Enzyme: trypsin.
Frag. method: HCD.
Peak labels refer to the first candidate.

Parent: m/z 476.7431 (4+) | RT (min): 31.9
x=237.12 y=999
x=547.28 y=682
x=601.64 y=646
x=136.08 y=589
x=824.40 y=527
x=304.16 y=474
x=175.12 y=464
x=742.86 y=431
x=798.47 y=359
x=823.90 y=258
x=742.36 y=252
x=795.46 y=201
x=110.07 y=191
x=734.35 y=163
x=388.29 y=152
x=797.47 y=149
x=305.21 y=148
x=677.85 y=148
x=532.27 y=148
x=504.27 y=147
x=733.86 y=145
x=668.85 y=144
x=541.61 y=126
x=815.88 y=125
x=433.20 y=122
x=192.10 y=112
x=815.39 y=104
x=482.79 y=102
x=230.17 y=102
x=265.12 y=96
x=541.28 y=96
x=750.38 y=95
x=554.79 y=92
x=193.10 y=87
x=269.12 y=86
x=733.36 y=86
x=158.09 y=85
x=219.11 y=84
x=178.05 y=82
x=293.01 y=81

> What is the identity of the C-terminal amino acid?
Arginine, i.e. R.

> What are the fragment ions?
175.12 y1 +R
304.16 y2 +E
433.20 y3 +E
532.27 y4 +V
482.79 y5++ +K[+304.2071]
677.85 y8++ +TC[+57.0215]E
504.27 y9+++ +R
547.28 y10+++ +E
601.64 y11+++ +Y
265.12 b2 +TY
158.09 y1-NH3
668.85 y8-H2O++
237.12 a2
136.08 immonium Y
305.21 cleaved tag

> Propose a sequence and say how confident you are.
TYERTC[+57.0215]EK[+304.2071]VEER (prob. 99%)

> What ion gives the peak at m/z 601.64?
m/z 601.64 is identified as y11+++, representing the last 11 residues (YERTCEKVEER), charge 3+.